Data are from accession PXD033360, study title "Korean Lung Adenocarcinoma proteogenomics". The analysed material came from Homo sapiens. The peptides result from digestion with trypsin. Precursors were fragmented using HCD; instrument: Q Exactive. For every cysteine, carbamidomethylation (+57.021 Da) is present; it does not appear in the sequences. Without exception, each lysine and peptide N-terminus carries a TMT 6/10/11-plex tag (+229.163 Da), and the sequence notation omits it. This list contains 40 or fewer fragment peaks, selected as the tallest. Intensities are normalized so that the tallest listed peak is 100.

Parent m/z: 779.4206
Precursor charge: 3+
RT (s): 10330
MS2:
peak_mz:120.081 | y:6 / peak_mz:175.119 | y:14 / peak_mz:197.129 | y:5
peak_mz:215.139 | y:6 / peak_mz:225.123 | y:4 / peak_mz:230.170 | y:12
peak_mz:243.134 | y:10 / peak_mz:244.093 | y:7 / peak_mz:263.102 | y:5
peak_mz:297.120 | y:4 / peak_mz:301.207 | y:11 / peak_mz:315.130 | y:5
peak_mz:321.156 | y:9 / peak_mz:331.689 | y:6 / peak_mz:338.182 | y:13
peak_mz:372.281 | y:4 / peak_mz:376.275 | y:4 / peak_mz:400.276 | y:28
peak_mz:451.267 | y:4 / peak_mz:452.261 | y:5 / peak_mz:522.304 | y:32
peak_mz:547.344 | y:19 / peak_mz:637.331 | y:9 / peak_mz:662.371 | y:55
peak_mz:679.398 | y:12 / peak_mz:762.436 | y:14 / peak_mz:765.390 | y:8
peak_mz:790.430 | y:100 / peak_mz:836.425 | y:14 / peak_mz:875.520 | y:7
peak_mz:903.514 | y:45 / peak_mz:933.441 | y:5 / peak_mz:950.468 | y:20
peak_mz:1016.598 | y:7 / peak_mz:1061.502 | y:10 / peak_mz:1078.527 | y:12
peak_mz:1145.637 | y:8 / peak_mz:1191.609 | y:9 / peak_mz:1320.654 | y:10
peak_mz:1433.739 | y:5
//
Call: AVFDQIIELQNAQDAIYR
Estimated confidence: 99%
Other candidates: nothing close
Elemental formula: C102[13C]4H167N26[15N]O32
Precursor error: +1.1 ppm
Explained intensity: 94%
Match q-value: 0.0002
Protein: Gamma-tubulin complex component 3 (TUBGCP3, Q96CW5)
Protein positions: 777-794
Taxon: Homo sapiens
Observed mass: 2335.240 Da
Order not shown by the fragments: none
Annotated peaks: b5 = 790.43 | b4 = 662.37 | b6 = 903.51 | y4 = 522.30 | b2 = 400.28 | y8 = 950.47 | b3 = 547.34 | y1 = 175.12 | a5 = 762.44 | y7 = 836.43 | y2 = 338.18 | cleaved tag = 230.17 | y9 = 1078.53 | b1 = 301.21 | y9-17 = 1061.50 | IE internal = 243.13 | y11 = 1320.65 | y5 = 637.33 | y10 = 1191.61 | y2-17 = 321.16 | b8 = 1145.64 | y6 = 765.39 | a6 = 875.52 | DQ internal = 244.09 | b7 = 1016.60 | immonium F = 120.08 | IE-28 internal = 215.14 | FD internal = 263.10 | y8-17 = 933.44 | y12 = 1433.74 | AQD internal = 315.13 | y3 = 451.27 | IE-18 internal = 225.12 | a2 = 372.28